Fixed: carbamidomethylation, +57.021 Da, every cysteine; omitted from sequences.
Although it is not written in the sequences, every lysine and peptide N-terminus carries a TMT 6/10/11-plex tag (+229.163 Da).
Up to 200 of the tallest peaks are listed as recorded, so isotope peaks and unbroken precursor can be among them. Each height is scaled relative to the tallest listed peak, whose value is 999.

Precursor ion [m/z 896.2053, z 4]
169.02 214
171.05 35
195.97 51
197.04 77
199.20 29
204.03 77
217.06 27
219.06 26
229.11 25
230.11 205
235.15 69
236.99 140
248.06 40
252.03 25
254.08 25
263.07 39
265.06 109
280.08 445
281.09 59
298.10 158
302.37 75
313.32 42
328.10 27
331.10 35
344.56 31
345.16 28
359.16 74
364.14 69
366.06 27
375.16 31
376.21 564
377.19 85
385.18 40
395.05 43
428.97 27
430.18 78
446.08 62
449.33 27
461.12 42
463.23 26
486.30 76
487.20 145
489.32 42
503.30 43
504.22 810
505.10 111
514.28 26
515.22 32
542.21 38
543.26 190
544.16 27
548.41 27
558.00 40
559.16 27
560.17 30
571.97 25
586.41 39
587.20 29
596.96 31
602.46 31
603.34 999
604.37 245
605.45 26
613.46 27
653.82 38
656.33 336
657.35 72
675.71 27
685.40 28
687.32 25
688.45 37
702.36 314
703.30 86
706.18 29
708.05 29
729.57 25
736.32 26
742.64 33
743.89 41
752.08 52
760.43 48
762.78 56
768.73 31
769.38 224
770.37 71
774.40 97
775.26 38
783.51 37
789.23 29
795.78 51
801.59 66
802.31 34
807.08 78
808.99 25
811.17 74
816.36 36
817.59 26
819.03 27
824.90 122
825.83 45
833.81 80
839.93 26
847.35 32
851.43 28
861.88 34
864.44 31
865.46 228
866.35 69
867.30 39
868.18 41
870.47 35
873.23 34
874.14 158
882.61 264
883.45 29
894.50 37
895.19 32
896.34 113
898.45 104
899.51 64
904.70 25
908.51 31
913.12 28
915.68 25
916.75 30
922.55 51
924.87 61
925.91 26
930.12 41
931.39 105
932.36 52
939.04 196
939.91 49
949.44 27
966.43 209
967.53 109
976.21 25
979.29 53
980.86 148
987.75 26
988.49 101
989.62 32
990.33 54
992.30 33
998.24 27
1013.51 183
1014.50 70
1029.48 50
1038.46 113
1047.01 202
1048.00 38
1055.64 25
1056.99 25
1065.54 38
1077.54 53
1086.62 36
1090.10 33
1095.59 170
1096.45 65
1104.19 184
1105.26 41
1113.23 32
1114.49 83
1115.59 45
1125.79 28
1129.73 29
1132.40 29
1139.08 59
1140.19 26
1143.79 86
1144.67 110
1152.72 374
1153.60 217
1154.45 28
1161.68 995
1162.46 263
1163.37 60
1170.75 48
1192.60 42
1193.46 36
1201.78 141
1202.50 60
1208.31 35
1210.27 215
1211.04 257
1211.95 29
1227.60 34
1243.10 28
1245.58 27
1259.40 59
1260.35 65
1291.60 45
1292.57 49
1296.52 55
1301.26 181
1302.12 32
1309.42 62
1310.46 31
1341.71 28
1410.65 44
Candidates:
1. EALLIEDTLS[+79.9663]NHTDLTDNDPVTYVVQK 0.75
2. EALLIEDT[+79.9663]LSNHTDLTDNDPVTYVVQK 0.15
3. EALLIEDTLSNHT[+79.9663]DLTDNDPVTYVVQK 0.10
Localization is not certain.
Protein match: ATP-binding cassette sub-family C member 3 (ABCC3, O15438) | Protein positions: 875-901 | Organism: Homo sapiens
Interpreted peaks under the best match: 603.34 y3; 1161.68 b19-98^2; 504.22 y2; 376.21 y1; 1152.72 b18^2; 656.33 b4; 702.36 y4; 882.61 b14-98^2; 1211.04 b19^2; 604.37 y3+i; 865.46 y5; 769.38 b5; 966.43 y6; 1047.01 b17-98^2; 939.04 b15-98^2; 543.26 b3; 1104.19 b18-98^2; 1013.51 b7; 874.14 b13^2; 487.20 y2-17; 824.90 b13-98^2; 1038.46 b16^2; 505.10 y2+i; 967.53 y6+i; 931.39 b14^2; 898.45 b6; 774.40 b12-98^2; 703.30 y4+i; 377.19 y1+i; 1114.49 b8; 430.18 b2; 657.35 b4+i; 770.37 b5+i; 1014.50 b7+i; 866.35 y5+i; 899.51 b6+i; 1115.59 b8+i; 1410.65 b11-98; 1065.54 y7; 331.10 a1; 1227.60 b9; 515.22 a3; 544.16 b3+i

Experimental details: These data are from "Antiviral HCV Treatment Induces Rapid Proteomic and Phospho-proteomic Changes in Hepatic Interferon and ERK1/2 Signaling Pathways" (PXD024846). Sample species: Homo sapiens. The sample: material: liver biopsy; clinical group: chronic hepatitis C virus infection; treatment: before and after direct-acting antiviral therapy mixed in TMT plex. MS/MS acquired on Orbitrap Fusion. MS2 resolution: low (0.5 m/z tolerance).